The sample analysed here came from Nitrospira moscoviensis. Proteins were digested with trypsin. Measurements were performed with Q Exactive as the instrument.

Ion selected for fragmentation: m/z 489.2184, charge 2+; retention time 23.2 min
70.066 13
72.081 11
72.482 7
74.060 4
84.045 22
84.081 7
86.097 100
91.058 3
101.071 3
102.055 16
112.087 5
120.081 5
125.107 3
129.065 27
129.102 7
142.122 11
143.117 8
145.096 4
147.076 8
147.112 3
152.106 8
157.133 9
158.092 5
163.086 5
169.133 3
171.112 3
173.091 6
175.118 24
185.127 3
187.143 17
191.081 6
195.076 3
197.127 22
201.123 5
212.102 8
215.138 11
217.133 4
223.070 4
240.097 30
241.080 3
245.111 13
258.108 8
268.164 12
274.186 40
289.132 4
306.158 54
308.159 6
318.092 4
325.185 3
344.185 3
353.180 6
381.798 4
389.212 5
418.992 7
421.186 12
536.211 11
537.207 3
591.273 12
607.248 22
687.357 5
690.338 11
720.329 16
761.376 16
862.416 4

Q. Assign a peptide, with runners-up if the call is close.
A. EQLADDMR [high, 99%]

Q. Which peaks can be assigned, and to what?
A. 84.045 = E-H2O immonium, 86.097 = L/I immonium, 101.071 = Q immonium, 102.055 = a1, 112.087 = R-NH3 immonium, 157.133 = LA-CO internal, 158.092 = y1-NH3, 175.118 = y1, 185.127 = LA internal, 240.097 = b2-H2O, 241.080 = b2-NH3, 258.108 = b2, 289.132 = y2-NH3, 306.158 = y2, 353.180 = b3-H2O, 421.186 = y3, 536.211 = y4, 607.248 = y5, 720.329 = y6
Apparently also in the isolation window: LTAVSDDVR, charge 2, m/z 488.26; its peaks: 215.138 = b2, 274.186 = y2, 389.212 = y3, 591.273 = y5, 690.338 = y6, 761.376 = y7